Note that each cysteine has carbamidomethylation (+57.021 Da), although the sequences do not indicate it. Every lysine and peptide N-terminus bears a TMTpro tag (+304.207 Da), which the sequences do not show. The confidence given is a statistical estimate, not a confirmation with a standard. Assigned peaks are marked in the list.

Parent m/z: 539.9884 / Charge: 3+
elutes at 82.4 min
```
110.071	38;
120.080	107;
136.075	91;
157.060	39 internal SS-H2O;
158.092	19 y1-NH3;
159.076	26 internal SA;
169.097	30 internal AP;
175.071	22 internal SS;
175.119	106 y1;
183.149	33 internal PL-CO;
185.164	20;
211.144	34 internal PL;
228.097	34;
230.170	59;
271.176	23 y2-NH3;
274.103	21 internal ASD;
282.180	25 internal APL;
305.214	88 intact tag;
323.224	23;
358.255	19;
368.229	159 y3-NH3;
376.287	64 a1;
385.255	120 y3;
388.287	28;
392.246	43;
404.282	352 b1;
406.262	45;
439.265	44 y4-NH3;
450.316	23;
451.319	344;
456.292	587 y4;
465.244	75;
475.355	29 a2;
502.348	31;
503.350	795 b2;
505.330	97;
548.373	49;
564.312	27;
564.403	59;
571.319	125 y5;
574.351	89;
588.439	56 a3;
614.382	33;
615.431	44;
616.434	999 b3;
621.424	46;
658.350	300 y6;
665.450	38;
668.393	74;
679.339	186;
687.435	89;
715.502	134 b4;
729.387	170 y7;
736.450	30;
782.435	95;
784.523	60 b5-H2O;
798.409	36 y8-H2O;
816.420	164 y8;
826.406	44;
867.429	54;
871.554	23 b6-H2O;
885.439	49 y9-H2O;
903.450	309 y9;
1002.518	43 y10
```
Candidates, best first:
#1 VVLVSSASDAPLR, probability 99%
Mods: only the fixed ones
Molecular formula: C65[13C]7H125N17[15N]2O22
Error: +0.7 ppm
Intensity explained: 71%
Protein: Utrophin (Utrn, E9Q6R7)
Protein positions: 2206-2218
Organism: Mus musculus
Order taken from the database: P11-L12

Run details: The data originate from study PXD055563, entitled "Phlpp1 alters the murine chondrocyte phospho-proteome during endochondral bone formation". The sample was sourced from Mus musculus. The sample: material: chondrocytes; extract: total protein (unenriched); fraction: 10. The enzyme used for digestion was trypsin. MS instrument: Orbitrap Fusion Lumos.